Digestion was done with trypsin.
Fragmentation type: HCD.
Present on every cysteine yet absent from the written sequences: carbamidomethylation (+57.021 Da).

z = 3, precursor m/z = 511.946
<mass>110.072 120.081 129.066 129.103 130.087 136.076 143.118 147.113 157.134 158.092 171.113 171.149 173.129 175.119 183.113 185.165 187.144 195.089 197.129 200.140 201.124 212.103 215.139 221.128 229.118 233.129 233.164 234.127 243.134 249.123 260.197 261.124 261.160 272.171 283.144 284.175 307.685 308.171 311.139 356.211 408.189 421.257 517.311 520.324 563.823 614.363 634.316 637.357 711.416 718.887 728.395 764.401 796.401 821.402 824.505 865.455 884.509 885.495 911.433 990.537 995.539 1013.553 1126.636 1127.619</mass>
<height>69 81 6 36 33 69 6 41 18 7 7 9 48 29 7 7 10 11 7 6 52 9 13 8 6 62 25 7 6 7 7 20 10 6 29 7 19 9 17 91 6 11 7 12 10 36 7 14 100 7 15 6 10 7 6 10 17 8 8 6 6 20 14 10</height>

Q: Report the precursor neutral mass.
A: The neutral mass is 1532.816 Da, from (m/z − 1.00728) × 3.

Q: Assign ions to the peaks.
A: 147.11 y1; 284.18 y2; 884.51 y7; 1013.55 y8; 1126.64 y9; 563.82 y9 2+; 637.36 y10 2+; 718.89 y11 2+; 261.12 b2; 408.19 b3; 129.10 y1-H2O; 130.09 y1-NH3; 995.54 y8-H2O; 233.13 a2; 110.07 immonium H; 120.08 immonium F; 136.08 immonium Y

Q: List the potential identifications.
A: PYFLEAYRPLHK - 99%

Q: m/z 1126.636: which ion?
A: The ion y9 accounts for m/z 1126.636: the last 9 residues (LEAYRPLHK), charge 1+.